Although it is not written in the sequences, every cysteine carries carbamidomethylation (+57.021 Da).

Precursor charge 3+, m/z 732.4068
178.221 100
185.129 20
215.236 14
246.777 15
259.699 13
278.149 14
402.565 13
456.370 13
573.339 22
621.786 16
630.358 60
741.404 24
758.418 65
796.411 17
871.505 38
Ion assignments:
| m/z | ion |
|---|---|
| 573.34 | y5 |
| 630.36 | y6 +G |
| 758.42 | y7 +Q |
| 871.51 | y8 +L |
| 185.13 | b2 +IA |
Sequence: IAIDNLEK(gg)AELLQGGDLLR
Estimated probability: 0.90
Competing matches: none
Modifications: a diglycine remnant of ubiquitin on K8
Formula: C95H163N27O32
Mass error: +1.3 ppm
Matched intensity: 46%
Cleavages seen: 5 of 18
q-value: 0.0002
Protein's organism: Homo sapiens
Observed mass: 2194.199 Da
Order not shown by the fragments: I1-A2, I3-L11, G15-R19

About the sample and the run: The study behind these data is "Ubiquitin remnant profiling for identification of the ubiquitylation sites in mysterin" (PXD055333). Taxon: Homo sapiens. Sample conditions: strain: HEK293T; material: cells; extract: K-ε-GG ubiquitin remnant peptide enrichment. Proteins were digested with trypsin. The fragmentation method was HCD, and the measurements were made on Orbitrap Fusion Lumos.